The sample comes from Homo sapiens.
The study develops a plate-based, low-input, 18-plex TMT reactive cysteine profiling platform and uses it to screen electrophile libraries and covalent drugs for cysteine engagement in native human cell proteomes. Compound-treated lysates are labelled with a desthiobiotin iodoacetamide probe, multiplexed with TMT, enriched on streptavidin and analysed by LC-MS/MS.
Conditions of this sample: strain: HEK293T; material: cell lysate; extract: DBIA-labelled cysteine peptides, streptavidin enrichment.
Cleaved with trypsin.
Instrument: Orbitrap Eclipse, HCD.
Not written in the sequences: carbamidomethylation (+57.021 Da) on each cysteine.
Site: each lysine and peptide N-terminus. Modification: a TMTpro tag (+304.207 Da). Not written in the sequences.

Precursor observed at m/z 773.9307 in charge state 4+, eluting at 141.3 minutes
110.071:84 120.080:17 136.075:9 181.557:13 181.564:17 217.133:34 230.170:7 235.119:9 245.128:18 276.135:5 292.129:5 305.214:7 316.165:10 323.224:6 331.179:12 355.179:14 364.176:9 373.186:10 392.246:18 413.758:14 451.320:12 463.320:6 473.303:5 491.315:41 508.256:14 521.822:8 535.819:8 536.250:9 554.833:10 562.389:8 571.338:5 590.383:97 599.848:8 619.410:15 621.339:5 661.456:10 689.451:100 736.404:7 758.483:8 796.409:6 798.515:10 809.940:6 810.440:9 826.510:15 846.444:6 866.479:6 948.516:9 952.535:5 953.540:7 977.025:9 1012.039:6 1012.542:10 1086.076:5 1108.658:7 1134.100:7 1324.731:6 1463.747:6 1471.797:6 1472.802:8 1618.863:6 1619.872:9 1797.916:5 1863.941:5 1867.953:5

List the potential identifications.
SVVVHPFAGYLFFTDWFRPAK, 99%

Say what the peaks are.
immonium H 110.071 | immonium F 120.080 | immonium Y 136.075 | internal-PF-CO 217.133 | internal-HP 235.119 | internal-PF 245.128 | internal-FAG 276.135 | internal-AGY 292.129 | intact tag 305.214 | internal-PFA 316.165 | internal-PFAG 373.186 | b(1) 392.246 | b(5) 2+ 413.758 | y(1) 451.320 | a(2) 463.320 | b(2)-H2O 473.303 | b(2) 491.315 | b(7) 2+ 535.819 | internal-PFAGY 536.250 | y(6) 2+ 554.833 | a(3) 562.389 | b(8) 2+ 571.338 | b(3) 590.383 | b(9) 2+ 599.848 | y(3) 619.410 | a(4) 661.456 | b(4) 689.451 | y(9) 2+ 736.404 | y(4)-NH3 758.483 | a(5) 798.515 | y(10) 2+ 809.940 | y(10) 2+ M+1 810.440 | b(5) 826.510 | y(11) 2+ 866.479 | y(14) 2+ 1012.039 | y(14) 2+ M+1 1012.542 | b(16) 2+ 1086.076 | y(6) 1108.658 | y(16) 2+ 1134.100 | y(8) 1324.731 | y(9) 1471.797 | y(9) M+1 1472.802 | y(10) 1618.863 | y(10) M+1 1619.872

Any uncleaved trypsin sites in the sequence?
No, none.

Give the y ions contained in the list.
y1, y3, y6, y8, y9, y10, y11, y14 and y16.